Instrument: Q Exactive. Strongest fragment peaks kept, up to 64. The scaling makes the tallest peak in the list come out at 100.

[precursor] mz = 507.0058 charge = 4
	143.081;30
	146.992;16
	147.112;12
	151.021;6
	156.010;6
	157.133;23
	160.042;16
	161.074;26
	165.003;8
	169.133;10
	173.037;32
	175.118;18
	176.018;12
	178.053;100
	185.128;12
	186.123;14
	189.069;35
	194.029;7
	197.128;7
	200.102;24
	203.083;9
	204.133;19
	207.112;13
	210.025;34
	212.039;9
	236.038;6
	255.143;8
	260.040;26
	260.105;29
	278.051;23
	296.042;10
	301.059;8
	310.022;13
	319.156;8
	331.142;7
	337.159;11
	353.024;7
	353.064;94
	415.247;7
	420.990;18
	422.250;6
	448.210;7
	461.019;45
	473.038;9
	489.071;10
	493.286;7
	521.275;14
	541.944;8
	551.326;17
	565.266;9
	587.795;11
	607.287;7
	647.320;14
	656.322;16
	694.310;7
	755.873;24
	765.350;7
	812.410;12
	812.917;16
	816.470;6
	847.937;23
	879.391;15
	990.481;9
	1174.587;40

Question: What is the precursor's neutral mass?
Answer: Using (m/z − 1.00728) × 4, the mass is 2023.994 Da.

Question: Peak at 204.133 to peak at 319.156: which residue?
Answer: The spacing comes out at 115.023. That corresponds to aspartate (D), residue mass 115.027.

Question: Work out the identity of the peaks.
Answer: 147.11: y1 +K; 204.13: y2 +G; 319.16: y3 +D; 607.29: y5 +C[Carbamidomethyl]K; 694.31: y6 +S; 765.35: y7 +A; 879.39: y8 +N; 1174.59: y11 +PVV; 587.80: y11++; 656.32: y12++ +H; 755.87: y14++ +AQ; 812.41: y15++ +L; 541.94: y15+++; 847.94: y16++ +A; 143.08: b2 +AA; 200.10: b3 +G; 331.14: b4 +M; 186.12: y2-H2O; 647.32: y12-H2O++; 260.11: int AGM; 337.16: int AQH; 812.92: y15++ isotope

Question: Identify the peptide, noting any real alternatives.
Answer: AAGMALAQHPVVNASC[Carbamidomethyl]KDGK
Estimated confidence: 99%

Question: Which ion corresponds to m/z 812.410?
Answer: The identity of the m/z 812.410 peak is y15++: the last 15 residues (LAQHPVVNASCKDGK), charge 2+.

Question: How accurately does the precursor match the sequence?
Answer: The calculated m/z comes out at 507.0056, for an error of +0.5 ppm.